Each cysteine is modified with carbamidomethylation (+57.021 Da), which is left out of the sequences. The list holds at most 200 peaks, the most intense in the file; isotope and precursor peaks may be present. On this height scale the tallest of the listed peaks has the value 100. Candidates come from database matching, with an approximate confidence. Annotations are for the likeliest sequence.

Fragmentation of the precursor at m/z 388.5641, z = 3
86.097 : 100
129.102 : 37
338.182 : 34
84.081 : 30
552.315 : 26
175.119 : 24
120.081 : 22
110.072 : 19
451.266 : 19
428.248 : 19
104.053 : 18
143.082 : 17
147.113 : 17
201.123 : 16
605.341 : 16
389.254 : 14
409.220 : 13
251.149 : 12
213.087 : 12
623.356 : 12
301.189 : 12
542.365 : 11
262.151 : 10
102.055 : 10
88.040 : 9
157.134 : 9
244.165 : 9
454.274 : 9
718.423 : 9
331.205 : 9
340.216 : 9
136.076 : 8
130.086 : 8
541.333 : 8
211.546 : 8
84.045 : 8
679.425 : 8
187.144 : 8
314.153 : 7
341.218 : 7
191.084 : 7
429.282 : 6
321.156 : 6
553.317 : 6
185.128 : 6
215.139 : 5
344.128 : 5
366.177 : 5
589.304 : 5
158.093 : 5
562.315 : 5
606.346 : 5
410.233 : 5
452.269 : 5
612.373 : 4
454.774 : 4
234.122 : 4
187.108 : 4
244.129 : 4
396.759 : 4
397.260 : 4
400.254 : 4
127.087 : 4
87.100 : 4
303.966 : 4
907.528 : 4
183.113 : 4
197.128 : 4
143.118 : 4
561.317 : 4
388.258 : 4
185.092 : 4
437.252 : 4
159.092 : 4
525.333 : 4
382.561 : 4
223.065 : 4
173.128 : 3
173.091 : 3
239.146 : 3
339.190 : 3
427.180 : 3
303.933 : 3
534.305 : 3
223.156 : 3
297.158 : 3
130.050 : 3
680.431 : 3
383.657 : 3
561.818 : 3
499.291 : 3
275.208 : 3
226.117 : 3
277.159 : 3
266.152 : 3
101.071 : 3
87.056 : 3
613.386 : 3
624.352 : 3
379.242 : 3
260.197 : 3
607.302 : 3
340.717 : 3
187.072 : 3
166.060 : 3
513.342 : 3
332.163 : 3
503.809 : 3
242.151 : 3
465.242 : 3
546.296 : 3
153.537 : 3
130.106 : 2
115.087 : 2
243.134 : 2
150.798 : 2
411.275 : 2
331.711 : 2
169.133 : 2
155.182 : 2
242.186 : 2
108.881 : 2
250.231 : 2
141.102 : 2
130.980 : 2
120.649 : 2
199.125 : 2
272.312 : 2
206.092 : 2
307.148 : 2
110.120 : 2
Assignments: 175.119 [y1 +R] | 338.182 [y2 +Y] | 451.266 [y3 +L] | 552.315 [y4 +T] | 623.356 [y5 +A] | 244.129 [b2 +DK] | 428.248 [b4 +AL] | 541.333 [b5 +L] | 612.373 [b6 +A] | 158.093 [y1-NH3] | 321.156 [y2-NH3] | 534.305 [y4-H2O] | 605.341 [y5-H2O] | 718.423 [y6-H2O] | 226.117 [b2-H2O] | 297.158 [b3-H2O] | 88.040 [a1] | 400.254 [a4] | 513.342 [a5] | 382.561 [precursor-H2O^3] | 84.081 [imm K-NH3] | 86.097 [imm L/I] | 136.076 [imm Y] | 87.100 [imm L/I M+1] | 452.269 [y3 M+1] | 553.317 [y4 M+1] | 606.346 [y5-H2O M+1]
Candidate: DKALLATLYR
P(correct): 0.99
Molecular formula: C53H90N14O15
Calculated monoisotopic mass: 1162.6710 Da
Share of listed intensity explained: 39%
Bond coverage: 7 of 9
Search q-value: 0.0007
Measured neutral mass: 1162.670 Da
Order taken from the database: D1-K2, A3-L4

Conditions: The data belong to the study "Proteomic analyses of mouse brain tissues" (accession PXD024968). The sample was sourced from Mus musculus. The study examines brain proteome changes in a creatine transporter (Slc6a8) knockout mouse model of creatine transporter deficiency and the effect of intranasal dodecyl creatine ester treatment. Label-free proteomics was done on cortex, hippocampus, cerebellum, brain stem and muscle from wild-type, vehicle-treated knockout and treated knockout mice (8 per group). This run set holds vehicle-treated knockout and wild-type mice. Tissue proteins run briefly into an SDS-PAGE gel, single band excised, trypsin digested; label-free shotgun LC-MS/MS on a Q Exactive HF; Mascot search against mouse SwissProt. Protein digestion was performed with trypsin. Mass spectrometer: Q Exactive HF. Fragmentation method: HCD.